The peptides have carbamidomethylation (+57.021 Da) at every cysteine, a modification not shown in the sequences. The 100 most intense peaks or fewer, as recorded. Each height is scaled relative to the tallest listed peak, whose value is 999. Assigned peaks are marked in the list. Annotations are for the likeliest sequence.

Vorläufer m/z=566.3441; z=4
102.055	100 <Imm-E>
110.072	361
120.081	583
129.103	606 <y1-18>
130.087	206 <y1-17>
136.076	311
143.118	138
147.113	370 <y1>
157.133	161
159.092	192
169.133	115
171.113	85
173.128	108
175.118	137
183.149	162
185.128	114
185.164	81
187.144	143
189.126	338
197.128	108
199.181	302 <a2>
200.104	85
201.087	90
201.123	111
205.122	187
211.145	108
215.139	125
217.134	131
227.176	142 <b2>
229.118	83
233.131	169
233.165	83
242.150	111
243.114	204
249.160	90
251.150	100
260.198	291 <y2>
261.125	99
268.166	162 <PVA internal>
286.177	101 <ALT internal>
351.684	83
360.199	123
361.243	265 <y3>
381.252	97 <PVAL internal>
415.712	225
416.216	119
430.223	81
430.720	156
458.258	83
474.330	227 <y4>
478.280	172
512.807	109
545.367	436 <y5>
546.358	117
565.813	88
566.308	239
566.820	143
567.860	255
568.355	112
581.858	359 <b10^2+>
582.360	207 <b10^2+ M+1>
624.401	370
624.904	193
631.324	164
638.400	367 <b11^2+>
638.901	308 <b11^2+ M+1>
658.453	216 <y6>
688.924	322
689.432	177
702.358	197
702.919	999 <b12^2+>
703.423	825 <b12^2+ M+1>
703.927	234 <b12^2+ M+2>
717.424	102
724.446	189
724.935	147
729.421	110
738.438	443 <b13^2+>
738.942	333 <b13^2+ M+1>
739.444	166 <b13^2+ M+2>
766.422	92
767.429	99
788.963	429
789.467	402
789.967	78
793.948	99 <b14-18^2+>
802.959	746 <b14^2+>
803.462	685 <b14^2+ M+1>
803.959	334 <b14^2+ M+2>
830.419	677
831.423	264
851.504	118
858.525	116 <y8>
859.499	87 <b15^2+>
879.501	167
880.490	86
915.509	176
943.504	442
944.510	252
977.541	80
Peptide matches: {"LLQVRERPVALEAELALTLK": 0.99}
Mods: none
Intensity explained: 44%
Bond coverage: 11 of 19
Precursor neutral mass: 2261.347 Da
Order not shown by the fragments: Q3-A10

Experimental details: Conditions of this sample: run type: standard. Fragmentation | HCD. Source: synthetic peptides.